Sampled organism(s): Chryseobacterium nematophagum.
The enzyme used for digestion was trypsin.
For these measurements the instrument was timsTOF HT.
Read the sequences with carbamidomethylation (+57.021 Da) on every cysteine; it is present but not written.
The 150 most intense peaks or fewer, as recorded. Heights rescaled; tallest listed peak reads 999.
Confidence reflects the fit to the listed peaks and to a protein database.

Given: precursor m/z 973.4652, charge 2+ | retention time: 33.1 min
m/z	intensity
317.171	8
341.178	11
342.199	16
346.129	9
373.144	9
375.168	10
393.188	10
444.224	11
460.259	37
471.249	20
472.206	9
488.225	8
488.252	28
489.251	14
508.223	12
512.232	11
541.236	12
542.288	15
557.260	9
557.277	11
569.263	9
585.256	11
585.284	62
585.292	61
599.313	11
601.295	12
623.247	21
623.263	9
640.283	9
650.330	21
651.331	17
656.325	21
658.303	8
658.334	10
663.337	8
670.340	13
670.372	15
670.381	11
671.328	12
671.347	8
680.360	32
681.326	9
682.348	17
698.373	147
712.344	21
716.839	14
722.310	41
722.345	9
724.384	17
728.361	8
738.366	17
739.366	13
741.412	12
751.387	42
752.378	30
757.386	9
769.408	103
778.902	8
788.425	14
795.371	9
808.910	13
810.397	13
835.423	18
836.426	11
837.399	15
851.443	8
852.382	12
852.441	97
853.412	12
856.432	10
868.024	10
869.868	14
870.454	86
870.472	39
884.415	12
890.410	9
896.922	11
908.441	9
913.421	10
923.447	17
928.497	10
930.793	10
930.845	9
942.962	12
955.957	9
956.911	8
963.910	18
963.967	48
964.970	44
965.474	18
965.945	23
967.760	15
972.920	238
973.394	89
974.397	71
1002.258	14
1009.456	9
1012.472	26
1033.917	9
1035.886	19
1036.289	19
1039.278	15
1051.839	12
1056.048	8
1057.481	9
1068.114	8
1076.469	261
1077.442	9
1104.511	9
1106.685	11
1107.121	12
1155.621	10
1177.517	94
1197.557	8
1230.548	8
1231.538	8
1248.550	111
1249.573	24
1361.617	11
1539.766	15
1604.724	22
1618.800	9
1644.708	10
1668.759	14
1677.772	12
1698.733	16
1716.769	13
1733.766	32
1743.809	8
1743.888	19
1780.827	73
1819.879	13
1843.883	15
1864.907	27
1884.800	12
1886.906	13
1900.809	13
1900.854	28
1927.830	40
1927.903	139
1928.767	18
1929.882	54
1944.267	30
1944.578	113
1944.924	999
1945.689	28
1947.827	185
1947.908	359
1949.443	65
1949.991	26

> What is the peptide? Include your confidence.
IVEENIATPEQVDDAM[Oxidation]R, 0.99

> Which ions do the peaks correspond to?
y9 1076.469, b6 698.373, y11 1248.550, b7 769.408, b8-H2O 852.441, y10 1177.517, b8 870.454, b5 585.284, b7-H2O 751.387, y6 722.310, y15 1733.766, b6-H2O 680.360, b7-NH3 752.378, y9-CH4SO 1012.472, y14 1604.724, y5 623.247, b4 471.249, b3 342.199, y4 508.223, a7 741.412, a6 670.381, y12 1361.617, y3 393.188, internal VEEN 472.206, y12^2+ 681.326, y11-NH3 1231.538, y11-H2O 1230.548

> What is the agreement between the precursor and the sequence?
Theoretical m/z = 973.4622, thus error = +3.1 ppm.

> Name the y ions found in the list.
y3, y4, y5, y6, y9, y10, y11, y12, y14 and y15.

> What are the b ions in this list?
b3, b4, b5, b6, b7 and b8.

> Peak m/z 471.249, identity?
m/z 471.249 is assigned as b4, that is, the first 4 residues (IVEE), charge 1+.